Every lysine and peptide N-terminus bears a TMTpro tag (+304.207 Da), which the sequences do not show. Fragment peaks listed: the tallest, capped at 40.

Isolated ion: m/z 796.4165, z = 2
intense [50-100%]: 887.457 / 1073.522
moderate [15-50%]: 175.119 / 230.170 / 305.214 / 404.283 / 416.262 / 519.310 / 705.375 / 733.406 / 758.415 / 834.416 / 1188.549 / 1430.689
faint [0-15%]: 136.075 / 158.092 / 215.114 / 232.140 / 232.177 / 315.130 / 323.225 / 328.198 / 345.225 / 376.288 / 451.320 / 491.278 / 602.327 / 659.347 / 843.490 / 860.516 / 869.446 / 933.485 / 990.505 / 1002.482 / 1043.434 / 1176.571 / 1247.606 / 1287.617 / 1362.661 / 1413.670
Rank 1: VN(deam)ADEVGGEALGR (prob. 99%)
Formula: C60[13C]7H111N17[15N]2O25; Calculated mass: 1590.8174 Da; Error: +0.7 ppm; Backbone bonds with an ion: 11 of 12; Measured neutral mass: 1590.818 Da; Stretches of unproven order: G8-E9
Identified fragments:
y1-NH3+	158.092
y1+	175.119
y2-NH3+	215.114
y2+	232.140
whole tag	305.214
internal GGEA	315.130
y3-NH3+	328.198
y3+	345.225
a1+	376.288
b1+	404.283
y4+	416.262
b2+	519.310
y6+	602.327
y7+	659.347
b4+	705.375
y8+	758.415
b5+	834.416
y9-H2O+	869.446
y9+	887.457
b6+	933.485
b7+	990.505
y10+	1002.482
y11+	1073.522
b9+	1176.571
y12+	1188.549
b10+	1247.606

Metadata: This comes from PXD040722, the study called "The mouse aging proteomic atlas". Species: Mus musculus. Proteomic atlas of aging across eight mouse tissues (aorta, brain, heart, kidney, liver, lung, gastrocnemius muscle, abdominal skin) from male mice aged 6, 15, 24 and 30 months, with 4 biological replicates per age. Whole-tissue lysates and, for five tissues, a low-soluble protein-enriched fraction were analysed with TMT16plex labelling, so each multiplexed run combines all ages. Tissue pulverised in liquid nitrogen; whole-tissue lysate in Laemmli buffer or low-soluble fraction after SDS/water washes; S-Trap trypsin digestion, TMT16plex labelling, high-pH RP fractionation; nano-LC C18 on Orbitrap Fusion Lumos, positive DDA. Recorded for this sample: strain: C57BL/6J; genotype: wild type; mixed in run: ages 6, 15, 24 and 30 months. Proteins were subjected to digestion with trypsin. Spectra from Orbitrap Fusion Lumos.